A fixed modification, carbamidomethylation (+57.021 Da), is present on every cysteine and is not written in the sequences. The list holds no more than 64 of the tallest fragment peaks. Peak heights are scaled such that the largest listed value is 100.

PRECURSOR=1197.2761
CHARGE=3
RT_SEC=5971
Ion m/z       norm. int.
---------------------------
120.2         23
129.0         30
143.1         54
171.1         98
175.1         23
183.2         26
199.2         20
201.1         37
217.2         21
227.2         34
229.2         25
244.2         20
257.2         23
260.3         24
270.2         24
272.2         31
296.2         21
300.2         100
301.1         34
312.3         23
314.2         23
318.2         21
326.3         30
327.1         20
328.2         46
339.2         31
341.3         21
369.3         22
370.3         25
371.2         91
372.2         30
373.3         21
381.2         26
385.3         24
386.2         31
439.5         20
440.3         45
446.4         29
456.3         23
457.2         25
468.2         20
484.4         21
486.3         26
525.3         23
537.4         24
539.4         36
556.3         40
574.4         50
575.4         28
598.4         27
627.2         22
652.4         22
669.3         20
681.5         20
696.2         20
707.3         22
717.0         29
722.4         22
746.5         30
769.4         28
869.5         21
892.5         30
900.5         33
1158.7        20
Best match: AVEAINAGQEAVVVLDQTPFYAESGGQVGDKGELK
Estimated confidence: 0.90
Alternatives: n/a
Monoisotopic mass: 3588.7948 Da
Precursor error: +3.3 ppm
Intensity explained: 36%
Cleavages seen: 11 of 34
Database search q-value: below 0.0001
Peak assignments: 300.2: b3, 171.1: b2, 371.2: b4, 143.1: a2, 574.4: y5, 272.2: a3, 746.5: y7, 372.2: b4 13C, 446.4: y4, 769.4: y15^2, 598.4: b6, 260.3: y2, 120.2: F immonium, 456.3: a5, 652.4: y13^2 or b7-NH3, 484.4: b5, 669.3: b7

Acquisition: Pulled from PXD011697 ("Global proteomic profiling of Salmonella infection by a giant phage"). Derived from Salmonella phage SPN3US. Conditions of this sample: material: cells; medium: M9CA medium with glucose. Digest: trypsin. Instrument: Orbitrap Fusion Lumos. MS2 resolution: low (0.5 m/z tolerance).